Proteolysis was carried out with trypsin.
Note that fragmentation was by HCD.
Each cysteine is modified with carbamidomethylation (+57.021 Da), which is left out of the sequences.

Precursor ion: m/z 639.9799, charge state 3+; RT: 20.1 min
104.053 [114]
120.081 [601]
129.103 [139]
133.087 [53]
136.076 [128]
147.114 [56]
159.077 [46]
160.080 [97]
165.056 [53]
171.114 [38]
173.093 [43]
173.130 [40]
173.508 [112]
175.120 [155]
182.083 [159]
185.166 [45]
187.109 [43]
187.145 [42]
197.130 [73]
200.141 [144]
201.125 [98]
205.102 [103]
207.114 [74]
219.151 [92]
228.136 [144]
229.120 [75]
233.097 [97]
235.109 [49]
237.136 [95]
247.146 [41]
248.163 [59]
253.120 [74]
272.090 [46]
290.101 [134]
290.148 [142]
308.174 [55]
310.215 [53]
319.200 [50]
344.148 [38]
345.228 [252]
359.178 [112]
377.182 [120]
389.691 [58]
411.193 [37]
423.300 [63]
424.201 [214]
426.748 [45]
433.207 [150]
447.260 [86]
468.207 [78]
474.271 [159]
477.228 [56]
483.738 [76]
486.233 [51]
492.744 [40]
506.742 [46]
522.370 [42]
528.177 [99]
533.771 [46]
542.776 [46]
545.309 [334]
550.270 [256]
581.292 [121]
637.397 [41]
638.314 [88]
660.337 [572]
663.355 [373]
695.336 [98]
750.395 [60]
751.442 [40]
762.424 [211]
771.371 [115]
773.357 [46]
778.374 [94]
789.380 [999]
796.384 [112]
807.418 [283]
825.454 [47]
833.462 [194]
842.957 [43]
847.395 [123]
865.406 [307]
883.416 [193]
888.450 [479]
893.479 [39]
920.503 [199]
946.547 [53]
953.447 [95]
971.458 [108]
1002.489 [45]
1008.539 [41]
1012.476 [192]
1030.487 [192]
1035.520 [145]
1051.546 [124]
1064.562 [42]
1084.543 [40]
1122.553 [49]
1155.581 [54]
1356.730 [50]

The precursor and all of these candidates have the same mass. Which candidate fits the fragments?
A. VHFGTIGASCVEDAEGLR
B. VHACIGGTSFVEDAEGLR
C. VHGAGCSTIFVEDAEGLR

B - VHACIGGTSFVEDAEGLR.

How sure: confident
Labelled peaks:
- 120.08: immonium F
- 159.08: internal-GT
- 171.11: internal-IG
- 175.12: y1
- 201.13: internal-VE-CO
- 207.11: internal-SF-CO
- 219.15: internal-FV-CO
- 228.14: internal-IGG
- 229.12: internal-VE
- 235.11: internal-SF
- 237.14: b2
- 247.15: internal-FV
- 308.17: b3
- 344.15: internal-VED
- 345.23: y3
- 389.69: b8-H2O²⁺
- 433.21: b9-H2O²⁺
- 468.21: b4
- 474.27: y4
- 506.74: b10-H2O²⁺
- 545.31: y5
- 581.29: b5
- 638.31: b6
- 660.34: y6
- 695.34: b7
- 771.37: y7-H2O
- 778.37: b8-H2O
- 789.38: y7
- 796.38: b8
- 865.41: b9-H2O
- 883.42: b9
- 888.45: y8
- 1002.49: a10
- 1012.48: b10-H2O
- 1030.49: b10
- 1035.52: y9
- 1122.55: y10